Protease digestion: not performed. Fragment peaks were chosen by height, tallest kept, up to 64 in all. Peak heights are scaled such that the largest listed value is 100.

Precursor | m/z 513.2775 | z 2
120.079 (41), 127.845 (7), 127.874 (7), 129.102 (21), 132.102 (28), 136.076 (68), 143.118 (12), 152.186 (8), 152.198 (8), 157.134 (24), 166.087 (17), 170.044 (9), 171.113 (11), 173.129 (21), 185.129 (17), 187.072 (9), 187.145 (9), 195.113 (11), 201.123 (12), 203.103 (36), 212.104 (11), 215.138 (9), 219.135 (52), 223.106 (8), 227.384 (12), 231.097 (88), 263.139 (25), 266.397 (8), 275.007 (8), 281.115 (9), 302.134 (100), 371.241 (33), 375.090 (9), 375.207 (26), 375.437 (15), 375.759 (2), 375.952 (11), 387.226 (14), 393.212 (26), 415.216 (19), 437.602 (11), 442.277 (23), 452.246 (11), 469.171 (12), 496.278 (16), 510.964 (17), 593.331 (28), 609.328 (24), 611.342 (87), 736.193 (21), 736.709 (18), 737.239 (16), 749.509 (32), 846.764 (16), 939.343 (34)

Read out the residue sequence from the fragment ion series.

For the precursor at m/z 513.2775 in charge state 2+, the neutral mass is 1024.540 Da.

y series | from C-terminus | start H2O + H+ (19.018):
y1 132.102: +113.084 = L/I
y2 219.135: +87.033 = S
y 611.342: +392.207 = a stretch that the mass alone does not identify
Whole peptide (MH+) minus the last y ion: 414.21 = a stretch that the mass alone does not identify

Start at 1.007 (a proton) and follow the b series from the N-terminus:
b2 231.097: +230.090 = a gap (could be E + T, or M + V, in either order)
b3 302.134: +71.037 = A
b4 415.216: +113.082 = L/I
b6 609.328: +194.112 = perhaps P + P

b 609.328 plus y 219.135 differs from the neutral mass plus two protons by 198.09 = a gap (could be P + T, in either order)

So far the sequence reads <gap 230.090>AL<gap 194.112><gap 198.09>SL, with masses in place of the unread parts. Mass does not tell L from I, so L stands for either.

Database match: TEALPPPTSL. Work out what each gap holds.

230.090 = TE (calculated 230.090)
194.112 = PP (calculated 194.106)
198.09 = PT (calculated 198.100)
Whole peptide: calculated 1024.544 Da, measured 1024.540.

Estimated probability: 0.99
Assignments: y1 = 132.102, y2-H2O = 201.123, a2 = 203.103, y2 = 219.135, b2 = 231.097, b3 = 302.134, a4 = 387.226, PPPT internal = 393.212, b4 = 415.216, y5-H2O = 496.278, y6-H2O = 593.331, b6 = 609.328, y6 = 611.342